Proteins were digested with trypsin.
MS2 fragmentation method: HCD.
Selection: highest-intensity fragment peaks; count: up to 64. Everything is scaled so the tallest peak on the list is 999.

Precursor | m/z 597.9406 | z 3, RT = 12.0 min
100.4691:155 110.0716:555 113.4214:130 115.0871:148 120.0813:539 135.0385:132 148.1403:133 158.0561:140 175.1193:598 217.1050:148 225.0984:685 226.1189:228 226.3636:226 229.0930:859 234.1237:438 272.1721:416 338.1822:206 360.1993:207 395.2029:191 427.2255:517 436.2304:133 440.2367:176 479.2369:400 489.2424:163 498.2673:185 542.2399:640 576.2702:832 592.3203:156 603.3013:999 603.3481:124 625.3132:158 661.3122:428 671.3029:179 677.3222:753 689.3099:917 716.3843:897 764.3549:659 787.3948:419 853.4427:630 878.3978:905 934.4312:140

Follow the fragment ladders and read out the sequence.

The precursor has m/z 597.9406 and charge 3+, which gives a neutral mass of 1790.800 Da.

y series, reading in from the C-terminus, initial value water plus a proton (19.018):
y1 175.1193: +156.1015 = R
y3 360.1993: +185.0800 = possibly A + N, or G + Q
y4 489.2424: +129.0431 = E
y5 576.2702: +87.0278 = S
y6 677.3222: +101.0520 = T
y7 764.3549: +87.0327 = S
y8 878.3978: +114.0429 = N
Gap between the last y ion and the whole peptide (MH+): 913.41 = a stretch of undetermined residues

b ladder as read from the N-terminus, with a proton (1.007) as the base:
b2 225.0984: +224.0911 = possibly H + S
b3 338.1822: +113.0838 = L/I
b4 395.2029: +57.0207 = G
b5 542.2399: +147.0370 = M(+15.99)
b6 689.3099: +147.0700 = F

Between the cleavages of b 689.3099 and y 878.3978, by the precursor mass: 225.11 = possibly P + Q

So far the sequence reads [224.0911]LGM(+15.99)F[225.11]NSTSE[185.0800]R, with masses in place of the unread parts. Any L could be I.

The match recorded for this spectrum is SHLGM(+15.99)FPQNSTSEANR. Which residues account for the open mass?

- SH: calculated 224.091, observed 224.0911
- PQ: calculated 225.111, observed 225.11
- AN: calculated 185.080, observed 185.0800
Total: 1790.801 Da calculated, 1790.800 Da from the precursor.

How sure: 0.99
Ions assigned: 110.0716 Imm-H; 120.0813 Imm-F; 175.1193 y1; 225.0984 b2; 226.1189 internal PQ; 338.1822 b3; 360.1993 y3; 395.2029 b4; 489.2424 y4; 542.2399 b5; 576.2702 y5; 625.3132 b6-CH4SO; 661.3122 a6; 671.3029 b6-H2O; 677.3222 y6; 689.3099 b6; 764.3549 y7; 878.3978 y8